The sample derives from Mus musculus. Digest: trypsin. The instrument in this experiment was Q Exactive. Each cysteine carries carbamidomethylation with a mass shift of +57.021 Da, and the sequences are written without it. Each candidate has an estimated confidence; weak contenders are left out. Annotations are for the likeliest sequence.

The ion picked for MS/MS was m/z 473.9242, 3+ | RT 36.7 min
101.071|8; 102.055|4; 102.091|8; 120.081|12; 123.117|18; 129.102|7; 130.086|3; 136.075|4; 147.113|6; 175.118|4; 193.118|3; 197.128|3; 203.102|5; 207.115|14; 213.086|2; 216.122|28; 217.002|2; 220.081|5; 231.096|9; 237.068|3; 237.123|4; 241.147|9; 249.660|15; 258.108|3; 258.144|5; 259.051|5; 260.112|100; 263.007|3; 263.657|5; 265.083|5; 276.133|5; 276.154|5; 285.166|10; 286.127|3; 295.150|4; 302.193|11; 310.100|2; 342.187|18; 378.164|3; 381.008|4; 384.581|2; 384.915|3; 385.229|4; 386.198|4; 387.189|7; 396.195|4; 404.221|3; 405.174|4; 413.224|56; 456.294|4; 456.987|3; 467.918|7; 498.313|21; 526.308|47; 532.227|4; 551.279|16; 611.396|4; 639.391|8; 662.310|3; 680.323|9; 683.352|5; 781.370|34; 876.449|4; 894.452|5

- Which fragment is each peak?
  - b3, 413.224
- b4, 526.308
- y6, 781.370
- a4, 498.313
- y4, 551.279
- b3++, 207.115
- imm F, 120.081
- b2, 285.166
- y5, 680.323
- TE internal, 231.096
- b5, 639.391
- imm Q, 101.071
- p-H2O+++, 467.918
- y1-H2O, 129.102
- y3-NH3, 387.189
- y1, 147.113
- y2, 276.154
- y7, 894.452
- TE-CO internal, 203.102
- FQ internal, 276.133
- b4++, 263.657
- y2-H2O, 258.144
- a3, 385.229
- EFQ internal, 405.174
- imm E, 102.055
- a5, 611.396
- y3-H2O, 386.198
- y7-H2O, 876.449
- b3-NH3, 396.195
- y5-H2O, 662.310
- y1-NH3, 130.086
- TEF internal, 378.164
- QE internal, 258.108
- TE-H2O internal, 213.086

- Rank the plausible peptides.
    RQQILTEFQEK (confident, 99%)

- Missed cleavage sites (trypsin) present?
  Yes; the enzyme missed 1, after R1.

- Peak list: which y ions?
  y1, y2, y4, y5, y6 and y7.

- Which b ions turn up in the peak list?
  b2, b3, b4 and b5.